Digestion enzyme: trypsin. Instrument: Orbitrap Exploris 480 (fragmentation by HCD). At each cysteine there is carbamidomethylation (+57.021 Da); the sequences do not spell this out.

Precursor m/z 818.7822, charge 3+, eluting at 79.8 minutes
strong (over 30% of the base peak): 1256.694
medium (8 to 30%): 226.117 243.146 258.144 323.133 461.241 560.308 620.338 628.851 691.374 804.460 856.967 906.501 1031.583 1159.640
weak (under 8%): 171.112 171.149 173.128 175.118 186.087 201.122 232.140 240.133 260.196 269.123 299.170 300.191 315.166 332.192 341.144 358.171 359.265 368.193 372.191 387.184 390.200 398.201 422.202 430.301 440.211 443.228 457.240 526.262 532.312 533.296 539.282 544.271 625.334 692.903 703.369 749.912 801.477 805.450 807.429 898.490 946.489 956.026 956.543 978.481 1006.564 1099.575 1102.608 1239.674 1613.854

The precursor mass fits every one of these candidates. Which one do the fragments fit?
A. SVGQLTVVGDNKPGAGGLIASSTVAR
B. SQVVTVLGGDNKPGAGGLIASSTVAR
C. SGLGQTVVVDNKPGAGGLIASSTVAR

The answer is C. In terms of matched b and y ions, the counts are 15 for A, 15 for B and 22 for C.

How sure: 0.99
Peak identities:
171.112	int. GL
173.128	int. TV-CO
175.118	y1
186.087	int. GQ
201.122	int. TV
226.117	int. PGA
240.133	b3-H2O
243.146	int. NK
258.144	b3
299.170	int. LGQ
300.191	int. TVV
315.166	b4
358.171	int. DNK
443.228	b5
457.240	int. VDNK
526.262	b6-H2O
533.296	y5
544.271	b6
620.338	y6
625.334	b7-H2O
628.851	y14^2+
691.374	y7
692.903	y15^2+
703.369	b15-H2O^2+
749.912	y16^2+
804.460	y8
807.429	y17^2+
856.967	y18^2+
906.501	y19^2+
956.026	y20^2+
956.543	y10-H2O
1006.564	y21^2+
1031.583	y11
1102.608	y12
1159.640	y13
1239.674	y14-NH3
1256.694	y14
1613.854	y17